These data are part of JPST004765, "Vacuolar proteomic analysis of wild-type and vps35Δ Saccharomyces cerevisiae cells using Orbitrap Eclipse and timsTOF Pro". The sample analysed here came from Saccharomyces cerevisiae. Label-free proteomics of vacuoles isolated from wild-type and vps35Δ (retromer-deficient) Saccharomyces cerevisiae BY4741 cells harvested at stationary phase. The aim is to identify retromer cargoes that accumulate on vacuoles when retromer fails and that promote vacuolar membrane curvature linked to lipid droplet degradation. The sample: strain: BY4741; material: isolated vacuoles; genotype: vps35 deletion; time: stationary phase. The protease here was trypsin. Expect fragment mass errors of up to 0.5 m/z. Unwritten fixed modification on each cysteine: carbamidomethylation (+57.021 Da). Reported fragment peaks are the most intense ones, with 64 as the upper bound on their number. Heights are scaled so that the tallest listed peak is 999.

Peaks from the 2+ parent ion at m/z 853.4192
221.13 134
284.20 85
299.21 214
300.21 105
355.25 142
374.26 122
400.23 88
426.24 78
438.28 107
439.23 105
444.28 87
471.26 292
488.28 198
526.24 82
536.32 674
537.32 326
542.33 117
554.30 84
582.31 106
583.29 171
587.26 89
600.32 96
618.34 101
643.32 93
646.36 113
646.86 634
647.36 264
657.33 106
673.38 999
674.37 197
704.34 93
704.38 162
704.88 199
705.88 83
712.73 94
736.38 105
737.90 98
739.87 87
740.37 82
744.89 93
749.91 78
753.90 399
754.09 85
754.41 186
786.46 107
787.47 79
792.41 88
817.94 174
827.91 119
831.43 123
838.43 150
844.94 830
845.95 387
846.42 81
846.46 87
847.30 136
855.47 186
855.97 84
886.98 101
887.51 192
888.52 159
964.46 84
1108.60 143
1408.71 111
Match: AQVDGQGYTIHYTPR (0.50) / AQVDGQGYTLHYTPR (0.50)
Matched peaks for the first candidate: 299.21 -> b3; 355.25 -> y3-H2O; 444.28 -> y7++; 471.26 -> b5; 536.32 -> y4; 554.30 -> y9++; 582.31 -> b6-NH3; 618.34 -> y10++; 646.86 -> y11++; 673.38 -> y5; 674.37 -> y5 13C; 704.38 -> y12++; 753.90 -> y13++; 786.46 -> y6; 817.94 -> y14++; 887.51 -> y7